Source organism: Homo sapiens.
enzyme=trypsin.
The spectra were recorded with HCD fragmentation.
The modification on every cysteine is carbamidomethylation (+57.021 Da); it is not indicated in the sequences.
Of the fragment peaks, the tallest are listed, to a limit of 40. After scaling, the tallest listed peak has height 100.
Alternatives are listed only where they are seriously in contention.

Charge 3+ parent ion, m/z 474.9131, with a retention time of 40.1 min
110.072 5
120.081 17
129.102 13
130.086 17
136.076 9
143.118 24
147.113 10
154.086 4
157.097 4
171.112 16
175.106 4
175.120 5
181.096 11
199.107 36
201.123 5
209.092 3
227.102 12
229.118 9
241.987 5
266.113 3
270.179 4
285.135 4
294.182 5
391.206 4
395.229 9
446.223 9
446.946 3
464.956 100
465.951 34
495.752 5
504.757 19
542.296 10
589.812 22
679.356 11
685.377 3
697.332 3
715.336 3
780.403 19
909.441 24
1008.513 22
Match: (+42.01)-TTGIVETHFTFK
Confidence: 99%
Modified residues: acetylation on the N-terminus | Explained intensity: 55% | Precursor neutral mass: 1421.717 Da | Residues the ladder does not order: T1-T2, G3-I4
Assigned peaks:
147.11,y1 +K
294.18,y2 +F
395.23,y3 +T
542.30,y4 +F
679.36,y5 +H
780.40,y6 +T
909.44,y7 +E
1008.51,y8 +V
504.76,y8^2+
589.81,y10^2+ +GI
129.10,y1-18
130.09,y1-17
446.22,y7-18^2+
495.75,y8-18^2+
227.10,b2-18
143.12,internal GI-28
171.11,internal GI
201.12,internal VE-28
229.12,internal VE
270.18,internal GIV
285.14,internal HF
110.07,immonium H
120.08,immonium F